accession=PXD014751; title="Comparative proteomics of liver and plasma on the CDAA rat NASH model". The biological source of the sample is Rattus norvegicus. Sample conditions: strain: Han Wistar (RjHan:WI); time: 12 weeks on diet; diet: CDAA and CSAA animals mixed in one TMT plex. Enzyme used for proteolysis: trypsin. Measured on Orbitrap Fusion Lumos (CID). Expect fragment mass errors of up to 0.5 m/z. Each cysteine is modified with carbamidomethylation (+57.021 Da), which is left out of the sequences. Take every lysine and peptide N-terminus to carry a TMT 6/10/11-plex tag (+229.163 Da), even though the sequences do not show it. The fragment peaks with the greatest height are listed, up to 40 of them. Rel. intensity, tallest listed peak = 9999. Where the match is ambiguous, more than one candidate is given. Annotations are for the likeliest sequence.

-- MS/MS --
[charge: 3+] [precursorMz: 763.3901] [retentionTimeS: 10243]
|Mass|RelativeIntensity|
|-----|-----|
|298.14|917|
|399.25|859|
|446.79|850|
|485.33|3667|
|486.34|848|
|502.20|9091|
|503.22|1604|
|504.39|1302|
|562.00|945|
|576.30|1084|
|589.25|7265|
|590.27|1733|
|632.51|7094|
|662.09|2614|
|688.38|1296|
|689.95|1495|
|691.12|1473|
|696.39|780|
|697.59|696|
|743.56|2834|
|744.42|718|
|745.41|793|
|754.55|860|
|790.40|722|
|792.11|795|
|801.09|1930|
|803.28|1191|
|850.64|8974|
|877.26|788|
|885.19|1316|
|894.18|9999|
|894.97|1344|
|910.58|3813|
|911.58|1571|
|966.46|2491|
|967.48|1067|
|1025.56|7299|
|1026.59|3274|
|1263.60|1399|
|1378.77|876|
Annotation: 502.20 = y(4), 589.25 = y(5) +S, 688.38 = y(6) +V, 803.28 = y(7) +D, 966.46 = y(8) +Y, 1263.60 = y(11) +PAE, 632.51 = y(11)²⁺, 1378.77 = y(12) +D, 689.95 = y(12)²⁺, 485.33 = b(3) +AAL, 696.39 = b(5) +PN, 399.25 = b(6)²⁺ +T, 910.58 = b(7) +L, 1025.56 = b(8) +D, 562.00 = b(9)²⁺ +P, 662.09 = b(11)²⁺ +AE, 743.56 = b(12)²⁺ +Y, 801.09 = b(13)²⁺ +D, 850.64 = b(14)²⁺ +V, 894.18 = b(15)²⁺ +S, 792.11 = b(13)-H2O²⁺, 885.19 = b(15)-H2O²⁺, 486.34 = b(3)+i, 503.22 = y(4)+i, 590.27 = y(5)+i, 911.58 = b(7)+i, 967.48 = y(8)+i, 1026.59 = b(8)+i
Top candidate: AALPNTLDPAEYDVSPETR [99%]
Mods: only the fixed ones
Formula: C97[13C]4H159N24[15N]O35
Precursor error: -2.2 ppm
Matched intensity: 88%
Bond coverage: 11 of 18
Neutral mass: 2287.148 Da
Peptide ends: one end was not made by the enzyme